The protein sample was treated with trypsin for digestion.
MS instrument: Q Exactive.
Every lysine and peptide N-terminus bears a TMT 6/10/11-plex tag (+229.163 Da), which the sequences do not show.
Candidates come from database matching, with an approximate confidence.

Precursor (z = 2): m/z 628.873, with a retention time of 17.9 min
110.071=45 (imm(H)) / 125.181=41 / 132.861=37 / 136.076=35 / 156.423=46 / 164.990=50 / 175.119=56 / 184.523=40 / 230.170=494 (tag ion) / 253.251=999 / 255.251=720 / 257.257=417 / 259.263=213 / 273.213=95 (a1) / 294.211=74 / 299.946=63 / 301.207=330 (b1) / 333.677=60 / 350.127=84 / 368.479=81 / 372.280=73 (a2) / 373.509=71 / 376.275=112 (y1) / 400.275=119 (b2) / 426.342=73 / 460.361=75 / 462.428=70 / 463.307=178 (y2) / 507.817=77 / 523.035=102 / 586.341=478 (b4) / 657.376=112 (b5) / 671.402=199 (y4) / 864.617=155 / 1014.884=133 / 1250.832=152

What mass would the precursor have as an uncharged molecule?
Using (m/z − 1.00728) × 2, the mass is 1255.731 Da.

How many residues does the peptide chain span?
A total of 8 residues.

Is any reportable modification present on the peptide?
Modifications to report: none.

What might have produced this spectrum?
AVADAHSK
Probability correct: 98%

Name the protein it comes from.
26S proteasome regulatory subunit rpn6 (KIW84_060937, A0A9D4W111, Pisum sativum), residues 335 to 342 (other genes whose proteins hold it: 1).

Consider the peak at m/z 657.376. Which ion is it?
Ion b5 is the peak at m/z 657.376: the first 5 residues (AVADA), charge 1+.

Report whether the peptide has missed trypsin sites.
Missed sites: 0.